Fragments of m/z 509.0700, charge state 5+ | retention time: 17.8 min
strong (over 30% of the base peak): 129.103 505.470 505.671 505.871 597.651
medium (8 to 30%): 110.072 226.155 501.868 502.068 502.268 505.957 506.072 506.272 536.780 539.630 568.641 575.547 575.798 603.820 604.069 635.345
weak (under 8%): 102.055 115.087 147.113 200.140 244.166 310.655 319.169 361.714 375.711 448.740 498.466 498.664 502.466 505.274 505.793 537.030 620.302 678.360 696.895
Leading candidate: KLHEELSSSHHN(deam)REKAKEKPR (45%); or KLHEELSSSHHNREKAKEKPR at M+1 (15%); or none of these (40%)
Either deamidation, or the instrument picked a heavier isotope.
Neutral mass: 2540.314 Da
Peak assignments (first sequence): 102.055 Imm-E, 110.072 Imm-H, 310.655 b5-NH3 2+, 319.169 b5 2+, 375.711 b6 2+, 505.470 precursor-H2O 5+, 505.671 precursor-NH3 5+, 505.871 precursor-NH3 5+ 13C, 506.072 precursor-NH3 5+ 13C2, 506.272 precursor-NH3 5+ 13C3, 620.302 b5-NH3

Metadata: The specimen is from Homo sapiens. The digest was prepared with trypsin. The experiment used HCD for fragmentation.